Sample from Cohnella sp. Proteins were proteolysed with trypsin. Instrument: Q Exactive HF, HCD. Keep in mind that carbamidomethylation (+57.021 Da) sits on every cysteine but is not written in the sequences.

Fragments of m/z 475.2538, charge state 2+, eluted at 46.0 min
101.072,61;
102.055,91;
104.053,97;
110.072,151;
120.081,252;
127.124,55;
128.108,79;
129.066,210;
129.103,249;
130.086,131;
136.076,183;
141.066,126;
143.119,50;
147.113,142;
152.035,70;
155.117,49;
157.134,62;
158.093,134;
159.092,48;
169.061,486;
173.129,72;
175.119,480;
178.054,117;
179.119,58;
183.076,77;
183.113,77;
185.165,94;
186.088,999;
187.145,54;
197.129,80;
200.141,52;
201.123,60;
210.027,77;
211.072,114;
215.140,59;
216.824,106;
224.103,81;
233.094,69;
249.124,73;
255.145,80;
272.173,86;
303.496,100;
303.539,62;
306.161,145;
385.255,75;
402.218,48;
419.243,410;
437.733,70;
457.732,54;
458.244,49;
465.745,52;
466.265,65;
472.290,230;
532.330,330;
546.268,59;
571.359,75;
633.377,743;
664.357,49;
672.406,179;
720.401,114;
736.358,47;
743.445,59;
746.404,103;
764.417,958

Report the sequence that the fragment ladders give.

Precursor m/z = 475.2538, charge = 2+, neutral mass = 948.493 Da.

y-ion ladder, read starting at the C-terminus, from H2O plus a proton (19.018):
y1 175.119: +156.101 = R
y2 306.161: +131.042 = M
y3 419.243: +113.082 = L/I
y4 532.330: +113.087 = L/I
y5 633.377: +101.047 = T
y6 764.417: +131.040 = M
What is left from the last y ion to MH+: 185.08 = a gap (could be A + N, or G + Q, in either order)

Together the steps give {185.08}MTLLMR, with each open stretch written as its mass. Read L as L or I.

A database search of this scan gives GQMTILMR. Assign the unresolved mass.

185.08 = GQ (calculated 185.080)
Total: 948.488 Da calculated, 948.493 Da from the precursor.

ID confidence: 0.99
Interpreted peaks: 101.072 -> immonium Q | 104.053 -> immonium M | 158.093 -> a2 | 169.061 -> b2-NH3 | 175.119 -> y1 | 186.088 -> b2 | 187.145 -> internal-TI-CO | 197.129 -> internal-TI-H2O | 215.140 -> internal-TI | 233.094 -> internal-MT | 306.161 -> y2 | 402.218 -> y3-NH3 | 419.243 -> y3 | 437.733 -> y7-H2O 2+ | 532.330 -> y4 | 633.377 -> y5 | 746.404 -> y6-H2O | 764.417 -> y6